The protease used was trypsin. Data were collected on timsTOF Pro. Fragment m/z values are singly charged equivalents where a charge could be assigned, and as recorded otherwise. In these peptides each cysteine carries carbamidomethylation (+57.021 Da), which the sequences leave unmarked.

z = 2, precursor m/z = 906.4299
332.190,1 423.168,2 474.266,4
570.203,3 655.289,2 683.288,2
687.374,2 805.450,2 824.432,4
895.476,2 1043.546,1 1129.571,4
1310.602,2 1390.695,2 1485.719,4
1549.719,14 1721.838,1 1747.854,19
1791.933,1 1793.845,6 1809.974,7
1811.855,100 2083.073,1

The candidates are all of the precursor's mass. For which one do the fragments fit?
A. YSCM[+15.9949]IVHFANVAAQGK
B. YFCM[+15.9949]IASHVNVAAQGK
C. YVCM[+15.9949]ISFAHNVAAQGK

Chosen: C (YVCM[+15.9949]ISFAHNVAAQGK). A count of matched b and y ions gives 3 for A, 3 for B and 10 for C.

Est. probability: 99%
Assignments: 332.190 y3+, 474.266 y5+, 687.374 y7+, 824.432 y8+, 895.476 y9+, 1129.571 y11+, 1549.719 y14+, 423.168 b3+, 570.203 b4+, 683.288 b5+, 1485.719 y14-CH4SO+, 655.289 a5+, 1811.855 p+